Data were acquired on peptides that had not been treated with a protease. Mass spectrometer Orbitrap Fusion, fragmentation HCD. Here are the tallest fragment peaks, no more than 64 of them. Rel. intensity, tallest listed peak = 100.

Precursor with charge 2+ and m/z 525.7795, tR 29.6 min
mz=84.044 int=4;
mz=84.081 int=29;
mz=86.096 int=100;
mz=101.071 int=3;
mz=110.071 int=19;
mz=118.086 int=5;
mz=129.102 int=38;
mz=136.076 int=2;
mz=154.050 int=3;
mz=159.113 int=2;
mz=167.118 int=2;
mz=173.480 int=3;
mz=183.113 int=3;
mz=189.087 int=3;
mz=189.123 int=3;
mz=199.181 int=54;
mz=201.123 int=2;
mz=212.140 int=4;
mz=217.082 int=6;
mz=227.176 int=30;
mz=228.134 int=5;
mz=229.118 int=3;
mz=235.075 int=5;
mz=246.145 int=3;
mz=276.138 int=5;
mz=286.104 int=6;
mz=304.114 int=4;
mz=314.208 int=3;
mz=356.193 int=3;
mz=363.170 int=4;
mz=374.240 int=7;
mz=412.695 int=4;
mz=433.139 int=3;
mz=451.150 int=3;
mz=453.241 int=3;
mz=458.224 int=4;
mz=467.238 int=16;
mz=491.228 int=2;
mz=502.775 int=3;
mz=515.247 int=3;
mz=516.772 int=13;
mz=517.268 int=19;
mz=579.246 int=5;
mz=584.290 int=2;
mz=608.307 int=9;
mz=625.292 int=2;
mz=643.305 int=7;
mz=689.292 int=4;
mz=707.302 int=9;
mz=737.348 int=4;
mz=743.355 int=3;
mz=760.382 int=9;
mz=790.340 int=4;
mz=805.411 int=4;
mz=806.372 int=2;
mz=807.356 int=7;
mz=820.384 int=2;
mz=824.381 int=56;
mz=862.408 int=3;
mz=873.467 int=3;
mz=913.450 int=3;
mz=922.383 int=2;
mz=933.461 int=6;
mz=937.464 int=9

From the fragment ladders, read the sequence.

Precursor (2+) at m/z 525.7795: neutral mass 1049.544 Da.

From the C-terminus, the y series, with water plus one proton (19.018) as its origin:
y1 118.086: +99.068 = V
y2 246.145: +128.059 = Q
y3 374.240: +128.095 = K
y5 608.307: +234.067 = a gap, perhaps C + M, or M(+15.99) + S
y6 737.348: +129.041 = E
y7 824.381: +87.033 = S
y8 937.464: +113.083 = L/I
Whole peptide (MH+) minus the last y ion: 113.09 = L/I

The b series goes from the N-terminus, and its starting value is a proton (1.007):
b2 227.176: +226.169 = maybe L/I + L/I
b3 314.208: +87.032 = S
b(n) 805.411: +491.203 = a stretch of undetermined residues
What is left from the last b ion to MH+ less water: 227.13 = a gap, perhaps A + R, or L/I + N, or Q + V

Result: LLSE<gap 234.067>KQV, incomplete where a mass is shown. L is written for L/I.

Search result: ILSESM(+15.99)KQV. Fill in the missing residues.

SM(+15.99) weighs 234.067, for the gap of 234.067.
Its calculated mass is 1049.543 Da, and the precursor gives 1049.544.

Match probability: 0.99
Peak annotations:
immonium E-H2O	84.044
immonium K-NH3	84.081
immonium L/I	86.096
immonium Q	101.071
y1	118.086
int. LS-H2O	183.113
int. SE-CO	189.087
a2	199.181
int. LS	201.123
int. SE	217.082
b2	227.176
y2-H2O	228.134
y2-NH3	229.118
int. SM(+15.99)	235.075
y2	246.145
int. M(+15.99)K	276.138
int. SES-H2O	286.104
int. SES	304.114
b3	314.208
int. SM(+15.99)K	363.170
y3	374.240
y7++	412.695
int. SESM(+15.99)	451.150
b8++	467.238
int. SM(+15.99)KQ	491.228
parent-H2O++	516.772
parent-NH3++	517.268
y5	608.307
y6	737.348
y7-CH4SO	760.382
b7	805.411
y7-H2O	806.372
y7-NH3	807.356
y7	824.381
y8-CH4SO	873.467
y8	937.464